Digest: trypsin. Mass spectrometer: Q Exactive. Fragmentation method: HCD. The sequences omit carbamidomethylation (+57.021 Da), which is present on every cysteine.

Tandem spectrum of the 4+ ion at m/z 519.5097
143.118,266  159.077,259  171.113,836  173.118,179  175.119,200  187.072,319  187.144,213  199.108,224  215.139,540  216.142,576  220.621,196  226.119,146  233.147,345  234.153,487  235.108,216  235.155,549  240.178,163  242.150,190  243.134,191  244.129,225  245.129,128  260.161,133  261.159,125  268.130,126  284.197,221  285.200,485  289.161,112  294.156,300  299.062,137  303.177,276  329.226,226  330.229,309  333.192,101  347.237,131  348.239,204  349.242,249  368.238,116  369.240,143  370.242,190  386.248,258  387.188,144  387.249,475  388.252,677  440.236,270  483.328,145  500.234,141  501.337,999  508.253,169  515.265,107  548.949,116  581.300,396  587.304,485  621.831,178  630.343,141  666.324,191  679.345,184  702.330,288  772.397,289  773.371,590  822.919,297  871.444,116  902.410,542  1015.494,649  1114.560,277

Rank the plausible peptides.
ADFPTSVDKVLEADFHQR [99%]

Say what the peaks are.
175.119,y1
303.177,y2
440.236,y3
220.621,y3^2
587.304,y4
294.156,y4^2
702.330,y5
773.371,y6
387.188,y6^2
902.410,y7
1015.494,y8
508.253,y8^2
1114.560,y9
621.831,y10^2
679.345,y11^2
772.397,y13^2
515.265,y13^3
822.919,y14^2
548.949,y14^3
871.444,y15^2
581.300,y15^3
187.072,b2
159.077,a2
500.234,internal PTSVD

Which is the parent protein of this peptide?
Dolichyl-diphosphooligosaccharide--protein glycosyltransferase subunit 2 (NEMVEDRAFT_v1g245416, A7SI16), residues 416 to 433.

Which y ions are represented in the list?
y1, y2, y3, y4, y5, y6, y7, y8, y9, y10, y11, y13, y14 and y15.

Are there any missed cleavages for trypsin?
The peptide has 1, after K9.